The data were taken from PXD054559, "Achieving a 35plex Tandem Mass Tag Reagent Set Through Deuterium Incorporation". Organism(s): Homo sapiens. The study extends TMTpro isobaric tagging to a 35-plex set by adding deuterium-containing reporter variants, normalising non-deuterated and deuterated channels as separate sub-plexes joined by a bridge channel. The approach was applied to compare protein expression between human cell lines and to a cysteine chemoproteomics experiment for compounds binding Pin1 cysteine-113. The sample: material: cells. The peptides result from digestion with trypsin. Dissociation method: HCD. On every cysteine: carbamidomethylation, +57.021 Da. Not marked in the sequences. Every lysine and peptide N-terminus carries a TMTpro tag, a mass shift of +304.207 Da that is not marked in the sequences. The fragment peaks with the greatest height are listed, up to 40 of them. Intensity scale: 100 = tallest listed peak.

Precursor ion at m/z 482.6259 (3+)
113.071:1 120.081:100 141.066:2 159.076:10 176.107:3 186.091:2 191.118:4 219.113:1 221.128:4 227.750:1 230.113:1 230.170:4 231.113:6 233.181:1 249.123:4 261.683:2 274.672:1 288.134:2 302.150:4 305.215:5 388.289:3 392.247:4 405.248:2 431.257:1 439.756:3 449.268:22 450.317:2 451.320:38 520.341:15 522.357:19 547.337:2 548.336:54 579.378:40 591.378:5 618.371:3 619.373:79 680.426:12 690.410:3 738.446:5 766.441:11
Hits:
#1 SGVAFTGAK	very strong
Mods: only the fixed ones | Molecular formula: C53[13C]14H110N12[15N]4O18 | Calculated monoisotopic mass: 1444.8535 Da | Share of listed intensity explained: 93% | Bonds covered: 8 of 8 | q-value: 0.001 | Protein's organism: Homo sapiens | Peptide ends: one end was not made by the enzyme
Interpreted peaks:
  120.081 Imm-F
  141.066 int TG-H2O
  159.076 int TG
  191.118 int AF-CO
  219.113 int AF
  221.128 int FT-CO
  230.113 int TGA
  231.113 int FT-H2O
  249.123 int FT
  261.683 y2++
  305.215 tag ion
  392.247 b1
  405.248 y5-H2O++
  431.257 b2-H2O
  449.268 b2
  451.320 y1
  520.341 a3
  522.357 y2
  548.336 b3
  579.378 y3
  591.378 a4
  619.373 b4
  680.426 y4
  738.446 a5
  766.441 b5